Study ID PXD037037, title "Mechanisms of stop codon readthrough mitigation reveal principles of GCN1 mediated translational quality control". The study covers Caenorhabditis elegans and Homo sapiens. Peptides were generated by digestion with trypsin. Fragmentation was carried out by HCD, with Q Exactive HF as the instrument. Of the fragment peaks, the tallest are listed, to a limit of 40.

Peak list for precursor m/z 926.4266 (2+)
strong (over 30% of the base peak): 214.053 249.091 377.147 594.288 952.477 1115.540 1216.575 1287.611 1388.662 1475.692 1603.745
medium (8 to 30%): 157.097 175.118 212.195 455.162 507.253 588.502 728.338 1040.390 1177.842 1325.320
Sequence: TM[Oxidation]QSTATYGSTISSGTSR
ID confidence: 0.99
Modified residues: oxidation on M2
Chemical formula: C73H122N22O32S
Monoisotopic mass: 1850.8316 Da
Cleavages seen: 10 of 17
Organism: Caenorhabditis elegans
Neutral mass: 1850.839 Da
Order not shown by the fragments: T1-M2, G9-I12, S14-S17
Peak annotations:
y1+: 175.118
y5+: 507.253
y6+: 594.288
y10+: 952.477
y11+: 1115.540
y12+: 1216.575
y13+: 1287.611
y14+: 1388.662
y15+: 1475.692
y16+: 1603.745
b2+: 249.091
b3+: 377.147